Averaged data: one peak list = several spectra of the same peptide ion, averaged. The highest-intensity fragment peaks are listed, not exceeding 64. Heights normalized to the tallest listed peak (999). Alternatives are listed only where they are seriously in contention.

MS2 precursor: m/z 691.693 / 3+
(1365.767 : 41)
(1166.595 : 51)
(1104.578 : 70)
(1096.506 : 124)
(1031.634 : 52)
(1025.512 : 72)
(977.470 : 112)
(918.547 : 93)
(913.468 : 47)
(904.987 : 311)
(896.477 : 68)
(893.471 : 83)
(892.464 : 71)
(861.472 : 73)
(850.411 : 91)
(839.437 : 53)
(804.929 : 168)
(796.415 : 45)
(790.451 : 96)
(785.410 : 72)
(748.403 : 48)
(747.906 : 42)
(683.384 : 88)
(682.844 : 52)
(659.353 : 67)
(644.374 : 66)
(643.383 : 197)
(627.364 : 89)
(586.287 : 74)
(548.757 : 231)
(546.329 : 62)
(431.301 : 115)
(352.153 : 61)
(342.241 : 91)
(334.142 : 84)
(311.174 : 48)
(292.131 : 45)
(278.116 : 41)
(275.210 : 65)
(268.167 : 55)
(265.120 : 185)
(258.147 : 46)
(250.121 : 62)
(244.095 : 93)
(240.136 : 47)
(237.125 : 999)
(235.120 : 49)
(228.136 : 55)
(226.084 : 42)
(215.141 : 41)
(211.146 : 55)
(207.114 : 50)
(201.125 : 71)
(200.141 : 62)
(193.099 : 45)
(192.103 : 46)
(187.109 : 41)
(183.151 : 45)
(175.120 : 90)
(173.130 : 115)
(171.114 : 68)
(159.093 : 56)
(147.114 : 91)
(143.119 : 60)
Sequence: TYSINEGNYIKFPN[Deamidated]GVKK
ID confidence: confident, 99%
Bonds covered: 14 of 17
Taxon: Escherichia coli
Residues whose order the peaks leave open: T1-Y2, G7-Y9
Marked peaks:
(1365.767 : 41) y12
(1166.595 : 51) unassigned
(1104.578 : 70) unassigned
(1096.506 : 124) unassigned
(1031.634 : 52) y9
(1025.512 : 72) unassigned
(977.470 : 112) unassigned
(918.547 : 93) y8
(913.468 : 47) unassigned
(904.987 : 311) y16^2
(896.477 : 68) y16-NH3^2
(893.471 : 83) unassigned
(892.464 : 71) unassigned
(861.472 : 73) y15^2
(850.411 : 91) b15^2
(839.437 : 53) unassigned
(804.929 : 168) y14^2
(796.415 : 45) y14-NH3^2
(790.451 : 96) y7
(785.410 : 72) unassigned
(748.403 : 48) y13^2+i
(747.906 : 42) y13^2
(683.384 : 88) y12^2
(682.844 : 52) unassigned
(659.353 : 67) unassigned
(644.374 : 66) unassigned
(643.383 : 197) y6
(627.364 : 89) unassigned
(586.287 : 74) unassigned
(548.757 : 231) unassigned
(546.329 : 62) y5
(431.301 : 115) y4
(352.153 : 61) b3
(342.241 : 91) unassigned
(334.142 : 84) b3-H2O
(311.174 : 48) unassigned
(292.131 : 45) unassigned
(278.116 : 41) internal NY
(275.210 : 65) y2
(268.167 : 55) unassigned
(265.120 : 185) b2
(258.147 : 46) unassigned
(250.121 : 62) internal NY-CO
(244.095 : 93) internal NE
(240.136 : 47) unassigned
(237.125 : 999) a2
(235.120 : 49) unassigned
(228.136 : 55) internal IN
(226.084 : 42) internal NE-H2O
(215.141 : 41) unassigned
(211.146 : 55) unassigned
(207.114 : 50) unassigned
(201.125 : 71) internal SI
(200.141 : 62) internal IN-CO
(193.099 : 45) unassigned
(192.103 : 46) unassigned
(187.109 : 41) unassigned
(183.151 : 45) unassigned
(175.120 : 90) unassigned
(173.130 : 115) internal SI-CO
(171.114 : 68) unassigned
(159.093 : 56) unassigned
(147.114 : 91) y1
(143.119 : 60) unassigned

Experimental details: The sample was taken from Escherichia coli. The fragments were produced by HCD.